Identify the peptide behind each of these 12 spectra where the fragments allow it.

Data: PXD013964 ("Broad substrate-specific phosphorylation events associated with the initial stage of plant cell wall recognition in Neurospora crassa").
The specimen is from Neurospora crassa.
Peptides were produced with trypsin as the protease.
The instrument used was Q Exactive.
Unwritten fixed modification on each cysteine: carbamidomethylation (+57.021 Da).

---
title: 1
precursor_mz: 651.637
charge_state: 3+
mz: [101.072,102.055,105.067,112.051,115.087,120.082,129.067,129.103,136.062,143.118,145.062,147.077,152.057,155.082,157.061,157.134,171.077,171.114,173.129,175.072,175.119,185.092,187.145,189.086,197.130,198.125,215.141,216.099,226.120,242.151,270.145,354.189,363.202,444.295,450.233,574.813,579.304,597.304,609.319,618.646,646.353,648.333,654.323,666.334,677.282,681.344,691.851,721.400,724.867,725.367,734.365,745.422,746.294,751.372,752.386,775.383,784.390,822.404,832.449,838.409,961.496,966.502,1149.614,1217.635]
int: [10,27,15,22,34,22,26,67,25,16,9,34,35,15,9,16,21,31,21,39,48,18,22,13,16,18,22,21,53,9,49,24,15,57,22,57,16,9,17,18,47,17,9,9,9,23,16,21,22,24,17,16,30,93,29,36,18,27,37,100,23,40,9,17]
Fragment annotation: 120.082: F immonium | 147.077: a2 | 157.061: b2-H2O | 175.072: b2 | 175.119: y1 | 270.145: b3-H2O | 363.202: y3 | 450.233: y4 | 574.813: y11-H2O(2+) | 597.304: y5 | 654.323: y6 | 751.372: y7 | 784.390: y16-H3PO4(2+) | 838.409: y8 | 966.502: y9
Sequence: SSLTS[Phospho]GSSSIKSPGFSTSR [outside chance, 35%]; alternatively SSLTSGSSS[Phospho]IKSPGFSTSR [outside chance, 30%]; alternatively SSLT[Phospho]SGSSSIKSPGFSTSR [outside chance, 10%]; alternatively SSLTSGS[Phospho]SSIKSPGFSTSR [outside chance, 10%]
The fragments leave the site open.

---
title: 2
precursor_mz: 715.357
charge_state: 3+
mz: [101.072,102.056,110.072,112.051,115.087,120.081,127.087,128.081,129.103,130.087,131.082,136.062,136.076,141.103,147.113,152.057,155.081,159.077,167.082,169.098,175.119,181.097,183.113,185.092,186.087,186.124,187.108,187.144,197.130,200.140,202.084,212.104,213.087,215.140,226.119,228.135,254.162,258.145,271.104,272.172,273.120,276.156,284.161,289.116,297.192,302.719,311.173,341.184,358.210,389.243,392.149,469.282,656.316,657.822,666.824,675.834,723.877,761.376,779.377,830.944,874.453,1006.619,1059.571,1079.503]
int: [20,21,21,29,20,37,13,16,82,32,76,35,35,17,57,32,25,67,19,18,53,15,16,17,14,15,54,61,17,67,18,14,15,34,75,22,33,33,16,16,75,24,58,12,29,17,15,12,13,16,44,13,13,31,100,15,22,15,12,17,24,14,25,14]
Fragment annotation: 102.056: E immonium | 129.103: y1-H2O | 130.087: y1-NH3 | 131.082: a2 | 147.113: y1 | 159.077: b2 | 258.145: y2-H2O | 271.104: int SNS-H2O | 273.120: b3 | 276.156: y2 | 289.116: int SNS | 389.243: y3 | 723.877: y14-H3PO4(2+) | 761.376: y7-H3PO4 | 830.944: y16-H3PO4(2+) | 874.453: y8-H3PO4 | 1059.571: y10-H3PO4
Sequence: SANITISNSVGKLSS[Phospho]SEIEK [uncertain, 40%]; alternatively SANITISNSVGKLS[Phospho]SSEIEK [outside chance, 30%]; alternatively SANITISNSVGKLSSS[Phospho]EIEK [outside chance, 25%]
The fragments leave the site open.

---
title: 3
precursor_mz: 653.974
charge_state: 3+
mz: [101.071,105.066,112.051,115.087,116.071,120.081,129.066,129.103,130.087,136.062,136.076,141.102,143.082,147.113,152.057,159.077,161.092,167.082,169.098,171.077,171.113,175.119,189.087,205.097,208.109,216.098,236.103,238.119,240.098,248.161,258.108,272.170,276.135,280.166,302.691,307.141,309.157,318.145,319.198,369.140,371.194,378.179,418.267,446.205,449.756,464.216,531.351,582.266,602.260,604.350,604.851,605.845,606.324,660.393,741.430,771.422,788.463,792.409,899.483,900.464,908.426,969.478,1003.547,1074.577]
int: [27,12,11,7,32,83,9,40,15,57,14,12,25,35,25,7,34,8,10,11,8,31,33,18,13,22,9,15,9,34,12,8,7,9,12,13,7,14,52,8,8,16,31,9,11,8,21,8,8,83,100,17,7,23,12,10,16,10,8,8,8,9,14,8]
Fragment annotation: 101.071: Q immonium | 116.071: y2-NH3(2+) | 120.081: F immonium | 129.103: y1-H2O | 130.087: y1-NH3 | 147.113: y1 | 161.092: a2 | 171.077: b2-H2O | 189.087: b2 | 216.098: int GAS | 248.161: y2 | 276.135: int FGA | 318.145: b3-H2O | 319.198: y3 | 371.194: int QEI | 418.267: y4 | 446.205: b5-H2O | 449.756: y8-H2O(2+) | 464.216: b5 | 531.351: y5 | 660.393: y6 | 771.422: y7-NH3 | 899.483: y8-NH3 | 1003.547: y9 | 1074.577: y10
Sequence: STFGASS[Phospho]PAASQQEIVATK [favoured, 80%]; alternatively STFGAS[Phospho]SPAASQQEIVATK [outside chance, 15%]
The fragments leave the site open.

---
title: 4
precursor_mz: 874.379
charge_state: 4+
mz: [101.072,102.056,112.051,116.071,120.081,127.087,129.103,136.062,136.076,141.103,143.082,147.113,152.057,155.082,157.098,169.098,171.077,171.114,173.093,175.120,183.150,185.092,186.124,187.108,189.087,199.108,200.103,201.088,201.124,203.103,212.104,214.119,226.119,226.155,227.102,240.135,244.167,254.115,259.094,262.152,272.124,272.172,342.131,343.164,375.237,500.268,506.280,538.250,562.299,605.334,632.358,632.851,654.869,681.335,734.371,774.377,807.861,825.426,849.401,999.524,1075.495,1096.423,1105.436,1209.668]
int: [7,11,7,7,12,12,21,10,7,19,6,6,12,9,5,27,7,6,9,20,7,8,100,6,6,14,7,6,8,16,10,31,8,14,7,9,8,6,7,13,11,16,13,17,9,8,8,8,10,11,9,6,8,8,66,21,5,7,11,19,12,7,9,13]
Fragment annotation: 101.072: Q immonium | 102.056: E immonium | 171.077: b2-H2O | 175.120: y1 | 189.087: b2 | 272.124: b3-H2O | 343.164: b4-H2O | 500.268: y9(2+) | 562.299: y5 | 605.334: y11(2+) | 654.869: y12(2+) | 774.377: y7 | 999.524: y9 | 1209.668: y11
Sequence: STTAAEET[Phospho]PAALSDDGEDDDDVPLPKPDAQSTR [uncertain, 40%]; alternatively STTAAEETPAALS[Phospho]DDGEDDDDVPLPKPDAQSTR [outside chance, 10%]
The fragments leave the site open.

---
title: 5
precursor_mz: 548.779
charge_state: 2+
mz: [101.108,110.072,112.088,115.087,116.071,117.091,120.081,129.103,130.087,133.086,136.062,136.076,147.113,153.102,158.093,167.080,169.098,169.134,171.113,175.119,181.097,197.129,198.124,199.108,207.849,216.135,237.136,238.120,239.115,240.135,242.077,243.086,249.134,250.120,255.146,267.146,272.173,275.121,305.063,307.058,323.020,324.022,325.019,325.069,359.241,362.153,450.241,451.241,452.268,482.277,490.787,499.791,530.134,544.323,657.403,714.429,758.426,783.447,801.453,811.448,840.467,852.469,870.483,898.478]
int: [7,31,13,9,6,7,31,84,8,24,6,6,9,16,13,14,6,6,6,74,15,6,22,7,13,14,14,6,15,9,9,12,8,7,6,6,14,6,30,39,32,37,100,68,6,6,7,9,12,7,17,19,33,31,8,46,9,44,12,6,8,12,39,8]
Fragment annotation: 101.108: a1 | 112.088: R-NH3 immonium | 158.093: y1-NH3 | 175.119: y1 | 198.124: b2-H2O | 199.108: b2-NH3 | 216.135: b2 | 359.241: y3 | 499.791: p-H3PO4(2+) | 544.323: y5 | 657.403: y6 | 714.429: y7 | 783.447: y8-H3PO4 | 870.483: y9-H3PO4
Sequence: KSS[Phospho]GLGQALR [secure, 98%]

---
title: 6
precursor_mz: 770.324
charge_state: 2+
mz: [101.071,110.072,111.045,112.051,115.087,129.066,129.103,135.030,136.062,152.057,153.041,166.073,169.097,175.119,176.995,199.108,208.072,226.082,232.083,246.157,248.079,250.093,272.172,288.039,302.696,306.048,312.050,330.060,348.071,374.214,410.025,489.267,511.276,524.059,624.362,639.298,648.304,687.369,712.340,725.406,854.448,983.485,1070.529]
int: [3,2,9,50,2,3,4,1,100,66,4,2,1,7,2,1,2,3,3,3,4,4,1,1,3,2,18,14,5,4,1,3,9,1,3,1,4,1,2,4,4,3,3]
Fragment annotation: 101.071: a2 | 110.072: H immonium | 129.066: b2 | 175.119: y1 | 246.157: y2 | 374.214: y3 | 511.276: y4 | 624.362: y5 | 725.406: y6 | 854.448: y7 | 983.485: y8 | 1070.529: y9
Sequence: GAS[Phospho]SSSEETIHQAR [uncertain, 50%]; alternatively GASS[Phospho]SSEETIHQAR [outside chance, 20%]; alternatively GASSS[Phospho]SEETIHQAR [outside chance, 20%]
The fragments leave the site open.

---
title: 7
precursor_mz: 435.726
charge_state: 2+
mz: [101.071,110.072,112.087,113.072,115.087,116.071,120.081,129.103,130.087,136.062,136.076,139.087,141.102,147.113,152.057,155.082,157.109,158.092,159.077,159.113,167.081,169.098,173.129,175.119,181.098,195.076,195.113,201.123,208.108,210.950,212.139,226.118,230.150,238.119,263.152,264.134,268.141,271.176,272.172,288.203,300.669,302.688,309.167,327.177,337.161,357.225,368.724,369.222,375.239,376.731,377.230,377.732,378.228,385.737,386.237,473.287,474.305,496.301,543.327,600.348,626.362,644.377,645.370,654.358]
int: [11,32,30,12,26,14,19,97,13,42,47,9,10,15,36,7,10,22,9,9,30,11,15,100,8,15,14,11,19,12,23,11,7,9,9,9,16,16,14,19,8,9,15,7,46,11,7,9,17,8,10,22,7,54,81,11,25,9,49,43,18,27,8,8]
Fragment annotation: 112.087: R-NH3 immonium | 157.109: y1-H2O | 158.092: y1-NH3 | 175.119: y1 | 212.139: b2-H2O | 230.150: b2 | 271.176: y2-NH3 | 288.203: y2 | 357.225: y3-H2O | 375.239: y3 | 474.305: y4 | 543.327: y5-H3PO4 | 644.377: y6-H3PO4
Sequence: KTS[Phospho]VSIR [secure, 98%]

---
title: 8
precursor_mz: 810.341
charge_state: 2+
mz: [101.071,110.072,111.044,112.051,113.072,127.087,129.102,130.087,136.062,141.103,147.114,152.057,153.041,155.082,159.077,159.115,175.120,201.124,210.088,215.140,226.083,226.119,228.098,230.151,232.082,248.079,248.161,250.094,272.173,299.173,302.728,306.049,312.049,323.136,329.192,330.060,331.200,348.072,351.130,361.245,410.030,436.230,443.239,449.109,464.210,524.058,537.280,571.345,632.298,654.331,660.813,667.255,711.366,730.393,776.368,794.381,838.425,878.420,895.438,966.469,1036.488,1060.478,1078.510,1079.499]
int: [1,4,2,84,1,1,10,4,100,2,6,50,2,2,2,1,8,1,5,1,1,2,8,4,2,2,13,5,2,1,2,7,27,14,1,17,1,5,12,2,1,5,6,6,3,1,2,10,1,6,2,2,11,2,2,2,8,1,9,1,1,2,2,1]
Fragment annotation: 175.120: y1 | 329.192: y3 | 443.239: y5 | 632.298: y14-H3PO4(2+) | 654.331: y7 | 660.813: y15-H3PO4(2+) | 838.425: y9 | 878.420: y10-NH3 | 895.438: y10 | 966.469: y11
Sequence: SNGPMS[Phospho]AGPSPNGGPGR [probable, 85%]; alternatively S[Phospho]NGPMSAGPSPNGGPGR [outside chance, 5%]
The fragments leave the site open.

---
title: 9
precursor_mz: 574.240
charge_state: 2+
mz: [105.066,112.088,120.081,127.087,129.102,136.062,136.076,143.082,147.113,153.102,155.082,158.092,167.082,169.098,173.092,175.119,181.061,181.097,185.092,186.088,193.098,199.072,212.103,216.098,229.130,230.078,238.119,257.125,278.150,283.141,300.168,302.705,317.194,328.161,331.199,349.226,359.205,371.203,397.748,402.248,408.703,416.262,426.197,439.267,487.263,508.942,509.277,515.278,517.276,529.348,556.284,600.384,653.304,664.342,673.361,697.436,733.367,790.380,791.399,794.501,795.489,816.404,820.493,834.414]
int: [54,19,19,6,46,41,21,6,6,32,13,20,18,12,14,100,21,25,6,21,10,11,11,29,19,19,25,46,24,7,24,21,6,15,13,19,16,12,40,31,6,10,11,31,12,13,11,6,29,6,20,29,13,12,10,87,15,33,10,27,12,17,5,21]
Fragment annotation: 112.088: R-NH3 immonium | 120.081: F immonium | 158.092: y1-NH3 | 175.119: y1 | 199.072: b2-NH3 | 216.098: b2 | 402.248: y3 | 517.276: y4 | 664.342: y5 | 733.367: y6-H3PO4 | 834.414: y7-H3PO4
Sequence: SQTS[Phospho]FDNLR [probable, 90%]; alternatively SQT[Phospho]SFDNLR [outside chance, 10%]
The fragments leave the site open.

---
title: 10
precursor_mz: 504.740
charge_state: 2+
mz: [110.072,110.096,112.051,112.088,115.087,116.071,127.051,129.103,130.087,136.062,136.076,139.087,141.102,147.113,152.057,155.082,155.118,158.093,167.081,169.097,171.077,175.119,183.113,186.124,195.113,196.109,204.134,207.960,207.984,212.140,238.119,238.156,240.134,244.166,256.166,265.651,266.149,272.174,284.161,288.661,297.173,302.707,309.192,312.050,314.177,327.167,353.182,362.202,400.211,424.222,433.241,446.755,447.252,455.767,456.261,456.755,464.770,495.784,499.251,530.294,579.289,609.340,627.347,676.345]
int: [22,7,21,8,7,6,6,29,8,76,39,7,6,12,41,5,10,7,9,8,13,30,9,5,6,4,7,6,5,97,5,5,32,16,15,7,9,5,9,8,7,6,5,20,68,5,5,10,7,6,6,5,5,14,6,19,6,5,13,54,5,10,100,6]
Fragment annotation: 129.103: y1-H2O | 130.087: y1-NH3 | 147.113: y1 | 171.077: b2-H3PO4 | 186.124: y2-H2O | 204.134: y2 | 265.651: y6(2+) | 266.149: int PPA | 284.161: b3-H3PO4 | 314.177: y7(2+) | 327.167: int PASA | 353.182: int PPAS | 362.202: y4 | 424.222: int PPASA | 433.241: y5 | 530.294: y6 | 609.340: y7-H2O | 627.347: y7
Sequence: TS[Phospho]LPPASAGK [favoured, 65%]; alternatively T[Phospho]SLPPASAGK [outside chance, 35%]
The fragments leave the site open.

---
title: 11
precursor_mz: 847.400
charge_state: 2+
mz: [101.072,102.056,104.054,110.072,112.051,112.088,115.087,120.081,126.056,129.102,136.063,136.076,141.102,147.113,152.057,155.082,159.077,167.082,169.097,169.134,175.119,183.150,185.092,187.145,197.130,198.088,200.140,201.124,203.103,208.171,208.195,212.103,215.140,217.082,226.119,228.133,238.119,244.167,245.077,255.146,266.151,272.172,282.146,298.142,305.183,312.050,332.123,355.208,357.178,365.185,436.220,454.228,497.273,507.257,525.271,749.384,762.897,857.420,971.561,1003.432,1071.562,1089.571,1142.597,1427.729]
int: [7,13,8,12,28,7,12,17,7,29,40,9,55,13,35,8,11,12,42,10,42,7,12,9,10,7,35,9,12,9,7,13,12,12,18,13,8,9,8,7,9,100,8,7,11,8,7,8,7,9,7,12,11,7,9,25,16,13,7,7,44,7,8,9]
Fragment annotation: 112.088: R-NH3 immonium | 120.081: F immonium | 141.102: a2 | 169.097: b2 | 175.119: y1 | 226.119: int APG | 255.146: y2-NH3 | 266.151: b3 | 272.172: y2 | 282.146: int PPS | 355.208: y3-H3PO4 | 357.178: int PSTA | 436.220: b5-H2O | 454.228: b5 | 497.273: a6 | 507.257: b6-H2O | 525.271: b6 | 762.897: y16-H3PO4(2+) | 1071.562: y11-H3PO4 | 1142.597: y12-H3PO4 | 1427.729: y15-H3PO4
Sequence: APPSTAPGASASFVT[Phospho]PR [favoured, 75%]; alternatively APPSTAPGAS[Phospho]ASFVTPR [outside chance, 10%]; alternatively APPSTAPGASAS[Phospho]FVTPR [outside chance, 10%]
The fragments leave the site open.

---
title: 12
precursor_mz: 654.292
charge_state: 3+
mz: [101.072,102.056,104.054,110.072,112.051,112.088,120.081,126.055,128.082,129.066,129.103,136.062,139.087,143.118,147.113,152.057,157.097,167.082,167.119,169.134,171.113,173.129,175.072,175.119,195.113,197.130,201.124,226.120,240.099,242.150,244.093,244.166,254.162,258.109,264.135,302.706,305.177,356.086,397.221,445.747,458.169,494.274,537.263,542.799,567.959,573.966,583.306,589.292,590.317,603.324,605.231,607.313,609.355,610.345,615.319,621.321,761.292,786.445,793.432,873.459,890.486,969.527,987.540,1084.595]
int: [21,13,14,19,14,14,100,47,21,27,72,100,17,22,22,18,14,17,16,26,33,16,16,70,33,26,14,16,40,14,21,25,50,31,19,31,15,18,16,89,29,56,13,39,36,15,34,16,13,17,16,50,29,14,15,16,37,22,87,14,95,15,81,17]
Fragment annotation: 101.072: int GA-CO | 104.054: M immonium | 110.072: H immonium | 112.088: R-NH3 immonium | 120.081: F immonium | 129.066: int GA | 167.119: int PP-CO | 173.129: int SL-CO | 175.072: b2 | 175.119: y1 | 195.113: int PP | 201.124: int SL | 244.093: int GAD | 258.109: b3-H3PO4 | 305.177: y5(2+) | 356.086: b3 | 397.221: y7(2+) | 445.747: y8(2+) | 494.274: y9(2+) | 542.799: y10(2+) | 793.432: y7 | 873.459: y8-NH3 | 890.486: y8 | 969.527: y9-H2O | 987.540: y9 | 1084.595: y10
Sequence: SST[Phospho]MGADFPPPPSPHSLR [uncertain, 60%]; alternatively SS[Phospho]TMGADFPPPPSPHSLR [outside chance, 15%]; alternatively S[Phospho]STMGADFPPPPSPHSLR [outside chance, 15%]
The fragments leave the site open.